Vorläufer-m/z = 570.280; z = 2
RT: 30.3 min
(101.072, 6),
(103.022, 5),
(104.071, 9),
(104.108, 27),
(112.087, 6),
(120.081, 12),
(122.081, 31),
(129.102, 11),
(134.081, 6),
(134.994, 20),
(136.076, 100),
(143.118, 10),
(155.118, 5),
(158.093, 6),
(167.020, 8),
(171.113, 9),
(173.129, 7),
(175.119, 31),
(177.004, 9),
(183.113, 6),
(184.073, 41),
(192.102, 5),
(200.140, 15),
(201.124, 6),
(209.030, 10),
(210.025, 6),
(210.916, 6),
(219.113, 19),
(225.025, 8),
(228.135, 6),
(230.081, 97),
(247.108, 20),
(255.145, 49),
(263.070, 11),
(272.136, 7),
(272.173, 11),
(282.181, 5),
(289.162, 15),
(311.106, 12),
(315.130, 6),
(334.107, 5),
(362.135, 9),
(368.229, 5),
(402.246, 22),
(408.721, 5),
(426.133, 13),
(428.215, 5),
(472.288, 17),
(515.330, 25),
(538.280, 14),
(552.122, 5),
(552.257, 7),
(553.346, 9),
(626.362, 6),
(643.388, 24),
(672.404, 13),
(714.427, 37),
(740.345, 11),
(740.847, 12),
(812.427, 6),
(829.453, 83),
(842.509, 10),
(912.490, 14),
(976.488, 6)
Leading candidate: YM[Oxidation]DAQLLNR [99%]
Modifications: oxidation on M2 | Elemental formula: C48H78N14O16S | Calculated mass: 1138.5441 Da | Bond coverage: 8 of 8 | Precursor neutral mass: 1138.545 Da | Residues the ladder does not order: none
Marked peaks:
101.072 immonium Q
112.087 immonium R-17
136.076 immonium Y
158.093 y1-17
175.119 y1
247.108 b2-64
272.136 y2-17
289.162 y2
311.106 b2
315.130 internal-DAQ
334.107 internal-M[Oxidation]DA
362.135 b3-64
402.246 y3
426.133 b3
428.215 internal-DAQL
515.330 y4
538.280 p-64^2+
626.362 y5-17
643.388 y5
714.427 y6
812.427 y7-17
829.453 y7
912.490 y8-64
976.488 y8

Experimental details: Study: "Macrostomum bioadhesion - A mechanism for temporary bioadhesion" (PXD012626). Material from Macrostomum lignano was analysed. Sample conditions: strain: DV1. For digestion, trypsin was used. MS/MS on Q Exactive, fragmentation by HCD.